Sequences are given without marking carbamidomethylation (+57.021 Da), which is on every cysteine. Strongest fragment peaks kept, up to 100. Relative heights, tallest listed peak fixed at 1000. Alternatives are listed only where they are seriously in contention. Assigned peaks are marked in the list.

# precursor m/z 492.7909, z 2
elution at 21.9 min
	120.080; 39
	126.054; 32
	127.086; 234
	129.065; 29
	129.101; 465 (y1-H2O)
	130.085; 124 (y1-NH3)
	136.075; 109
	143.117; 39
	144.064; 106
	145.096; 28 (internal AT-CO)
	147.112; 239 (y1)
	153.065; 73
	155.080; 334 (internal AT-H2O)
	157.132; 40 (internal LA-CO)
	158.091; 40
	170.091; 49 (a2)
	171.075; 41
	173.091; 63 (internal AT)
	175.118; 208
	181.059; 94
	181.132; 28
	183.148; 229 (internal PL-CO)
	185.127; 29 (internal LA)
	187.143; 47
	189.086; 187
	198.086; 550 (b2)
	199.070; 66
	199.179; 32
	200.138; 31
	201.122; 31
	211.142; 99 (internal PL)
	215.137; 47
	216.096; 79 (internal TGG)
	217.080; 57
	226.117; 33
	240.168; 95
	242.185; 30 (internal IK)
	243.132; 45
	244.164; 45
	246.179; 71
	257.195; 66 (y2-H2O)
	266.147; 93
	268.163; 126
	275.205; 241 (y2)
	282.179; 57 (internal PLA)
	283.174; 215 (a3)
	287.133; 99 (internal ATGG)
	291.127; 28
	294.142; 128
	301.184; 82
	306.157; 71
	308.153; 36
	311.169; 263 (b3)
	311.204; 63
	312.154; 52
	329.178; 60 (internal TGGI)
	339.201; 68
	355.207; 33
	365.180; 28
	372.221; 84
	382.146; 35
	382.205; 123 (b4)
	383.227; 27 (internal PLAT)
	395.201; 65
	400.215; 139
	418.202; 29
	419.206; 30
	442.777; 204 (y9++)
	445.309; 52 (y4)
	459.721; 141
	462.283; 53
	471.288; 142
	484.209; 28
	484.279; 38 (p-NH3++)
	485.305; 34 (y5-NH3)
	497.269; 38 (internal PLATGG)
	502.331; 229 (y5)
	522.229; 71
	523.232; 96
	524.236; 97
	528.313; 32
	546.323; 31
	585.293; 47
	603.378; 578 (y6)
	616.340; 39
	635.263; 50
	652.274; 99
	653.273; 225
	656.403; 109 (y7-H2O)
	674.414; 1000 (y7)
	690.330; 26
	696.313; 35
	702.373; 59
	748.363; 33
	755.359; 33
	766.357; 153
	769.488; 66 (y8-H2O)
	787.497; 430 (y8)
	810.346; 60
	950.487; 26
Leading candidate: (carb)-GPLATGGIKK
Conf.: good
Modified residues: carbamylation on the N-terminus | Calculated monoisotopic mass: 983.5764 Da | Error: -9.3 ppm | Share of listed intensity explained: 58% | Backbone bonds with an ion: 8 of 9 | Order not fixed by the main ion series: G7-I8

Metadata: Material from Homo sapiens was analysed. Digestion was done with trypsin. The technique used to fragment the peptides was HCD.